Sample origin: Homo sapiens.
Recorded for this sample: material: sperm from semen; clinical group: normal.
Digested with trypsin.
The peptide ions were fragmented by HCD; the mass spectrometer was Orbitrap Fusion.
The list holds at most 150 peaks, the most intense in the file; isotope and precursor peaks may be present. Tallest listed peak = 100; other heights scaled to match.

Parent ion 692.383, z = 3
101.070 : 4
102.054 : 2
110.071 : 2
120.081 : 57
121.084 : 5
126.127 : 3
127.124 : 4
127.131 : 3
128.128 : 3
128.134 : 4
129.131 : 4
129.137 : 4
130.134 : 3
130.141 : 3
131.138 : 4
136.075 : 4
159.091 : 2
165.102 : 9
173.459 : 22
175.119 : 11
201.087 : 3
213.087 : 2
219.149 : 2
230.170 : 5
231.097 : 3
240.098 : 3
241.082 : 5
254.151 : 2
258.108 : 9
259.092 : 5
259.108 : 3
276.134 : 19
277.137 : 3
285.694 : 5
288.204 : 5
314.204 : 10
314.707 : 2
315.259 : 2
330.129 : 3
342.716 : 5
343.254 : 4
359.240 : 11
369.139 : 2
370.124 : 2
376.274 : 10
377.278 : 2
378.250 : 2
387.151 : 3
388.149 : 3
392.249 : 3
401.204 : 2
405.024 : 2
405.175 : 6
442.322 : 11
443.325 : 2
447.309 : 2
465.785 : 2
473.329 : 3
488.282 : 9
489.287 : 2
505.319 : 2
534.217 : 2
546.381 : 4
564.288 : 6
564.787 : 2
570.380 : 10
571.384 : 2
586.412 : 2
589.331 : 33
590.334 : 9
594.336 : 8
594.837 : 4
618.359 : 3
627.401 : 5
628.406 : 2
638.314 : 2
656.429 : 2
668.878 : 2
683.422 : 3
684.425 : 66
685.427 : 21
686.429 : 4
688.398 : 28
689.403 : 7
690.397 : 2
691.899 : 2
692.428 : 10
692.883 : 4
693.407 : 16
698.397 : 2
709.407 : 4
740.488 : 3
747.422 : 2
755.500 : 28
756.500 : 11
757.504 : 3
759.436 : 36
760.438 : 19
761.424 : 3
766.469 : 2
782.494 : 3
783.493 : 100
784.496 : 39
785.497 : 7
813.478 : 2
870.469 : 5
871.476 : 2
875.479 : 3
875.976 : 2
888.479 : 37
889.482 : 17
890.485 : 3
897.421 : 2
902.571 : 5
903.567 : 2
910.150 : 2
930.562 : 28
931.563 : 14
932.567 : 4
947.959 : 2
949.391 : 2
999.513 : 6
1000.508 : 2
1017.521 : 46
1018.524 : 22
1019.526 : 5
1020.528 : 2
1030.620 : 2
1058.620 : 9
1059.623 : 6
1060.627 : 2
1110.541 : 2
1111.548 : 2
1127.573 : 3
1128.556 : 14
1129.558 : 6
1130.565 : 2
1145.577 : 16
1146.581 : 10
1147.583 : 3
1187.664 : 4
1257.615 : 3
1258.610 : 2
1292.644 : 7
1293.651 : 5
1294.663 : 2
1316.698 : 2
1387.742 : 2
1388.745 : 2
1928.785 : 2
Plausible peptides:
#1 [+229.1629]-LVQGGVFQEEAVTEALR (confidence 99%)
Modifications: a TMT 6/10/11-plex tag on the N-terminus | Theoretical neutral mass: 2074.1262 Da | Backbone bonds with an ion: 16 of 16 | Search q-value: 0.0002 | Source protein: 5-oxoprolinase (OPLAH, O14841) | Residues: 886-902 | Taxon: Homo sapiens | Measured neutral mass: 2074.127 Da
Assigned peaks: 101.070: Imm-Q, 102.054: Imm-E, 120.081: Imm-F, 121.084: Imm-F iso1, 126.127: reporter ion, 127.124: reporter ion, 127.131: reporter ion, 128.128: reporter ion, 128.134: reporter ion, 129.131: reporter ion, 129.137: reporter ion, 130.134: reporter ion, 130.141: reporter ion, 131.138: reporter ion, 175.119: y1, 201.087: internal EA, 213.087: internal TE-H2O, 230.170: whole tag, 231.097: internal TE, 240.098: internal QE-H2O, 241.082: internal EE-H2O, 258.108: internal QE, 259.092: internal EE, 259.108: internal QE iso1, 276.134: internal FQ, 277.137: internal FQ iso1, 288.204: y2, 315.259: a1, 330.129: internal EEA, 343.254: b1, 359.240: y3, 369.139: internal QEE-H2O, 387.151: internal QEE, 401.204: internal EAVT, 405.175: internal FQE, 442.322: b2, 443.325: b2 iso1, 488.282: y4, 489.287: y4 iso1, 534.217: internal FQEE, 564.288: y10-H2O++, 564.787: y10-H2O++ iso1, 570.380: b3, 571.384: b3 iso1, 589.331: y5, 590.334: y5 iso1, 627.401: b4, 628.406: b4 iso1, 638.314: y11-NH3++, 656.429: a5, 684.425: b5, 685.427: b5 iso1, 686.429: b5 iso2, 688.398: y6, 689.403: y6 iso1, 755.500: a6, 756.500: a6 iso1, 757.504: a6 iso2, 759.436: y7, 760.438: y7 iso1, 766.469: b6-NH3, 783.493: b6, 784.496: b6 iso1, 785.497: b6 iso2, 870.469: y8-H2O, 871.476: y8-H2O iso1, 888.479: y8, 889.482: y8 iso1, 890.485: y8 iso2, 902.571: a7, 903.567: a7 iso1, 930.562: b7, 931.563: b7 iso1, 932.567: b7 iso2, 999.513: y9-H2O, 1000.508: y9-H2O iso1, 1017.521: y9, 1018.524: y9 iso1, 1019.526: y9 iso2, 1020.528: y9 iso3, 1030.620: a8, 1058.620: b8, 1059.623: b8 iso1, 1060.627: b8 iso2, 1127.573: y10-H2O, 1128.556: y10-NH3, 1129.558: y10-NH3 iso1, 1130.565: y10-NH3 iso2, 1145.577: y10, 1146.581: y10 iso1, 1147.583: y10 iso2, 1187.664: b9, 1292.644: y11, 1293.651: y11 iso1, 1294.663: y11 iso2, 1316.698: b10, 1387.742: b11, 1388.745: b11 iso1